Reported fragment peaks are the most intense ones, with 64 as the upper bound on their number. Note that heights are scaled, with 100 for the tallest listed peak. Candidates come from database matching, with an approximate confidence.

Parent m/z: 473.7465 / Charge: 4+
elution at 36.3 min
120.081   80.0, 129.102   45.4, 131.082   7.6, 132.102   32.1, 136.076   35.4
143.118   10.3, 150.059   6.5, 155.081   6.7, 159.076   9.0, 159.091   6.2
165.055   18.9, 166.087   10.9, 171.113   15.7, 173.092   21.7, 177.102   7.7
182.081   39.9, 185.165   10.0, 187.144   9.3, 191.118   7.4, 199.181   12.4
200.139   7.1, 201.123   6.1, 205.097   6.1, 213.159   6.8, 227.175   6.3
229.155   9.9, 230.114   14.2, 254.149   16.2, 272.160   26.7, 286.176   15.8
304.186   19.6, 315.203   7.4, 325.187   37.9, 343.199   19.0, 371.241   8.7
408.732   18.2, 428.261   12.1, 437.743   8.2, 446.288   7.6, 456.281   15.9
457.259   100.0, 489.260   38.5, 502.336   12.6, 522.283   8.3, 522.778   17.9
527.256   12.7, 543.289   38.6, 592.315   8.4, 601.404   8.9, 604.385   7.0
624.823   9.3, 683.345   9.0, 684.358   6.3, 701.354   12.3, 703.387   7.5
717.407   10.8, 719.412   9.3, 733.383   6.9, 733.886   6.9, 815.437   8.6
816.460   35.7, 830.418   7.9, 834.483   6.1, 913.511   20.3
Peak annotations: y5 604.385 | y6 +D 719.412 | y7 +P 816.460 | y7(2+) 408.732 | y8 +P 913.511 | y8(2+) 457.259 | y9(2+) +M 522.778 | y11(2+) +GF 624.823 | b3 +RTL 371.241 | b4 +G 428.261 | b5 +D 543.289 | b7 +TG 701.354 | b7-H2O 683.345 | b8-H2O 830.418 | int(TLG-H2O) 254.149 | int(TLG) 272.160 | imm(F) 120.081
Match: RTLGDTGFMPPDKITRS [high]
Mass error: -2.8 ppm
Matched intensity: 40%
Bond coverage: 10 of 16
Protein: Serine/threonine-protein phosphatase PGAM5, mitochondrial (PGAM5, Q96HS1)
Observed mass: 1890.957 Da
Order not shown by the fragments: R1-L3, K13-S17

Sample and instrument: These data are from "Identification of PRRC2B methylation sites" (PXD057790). The material is from Homo sapiens. Experimental condition: strain: HEK 293T; extract: chymotrypsin digest. Proteolytic enzyme: chymotrypsin. The peptide ions were fragmented by HCD; the mass spectrometer was Q Exactive.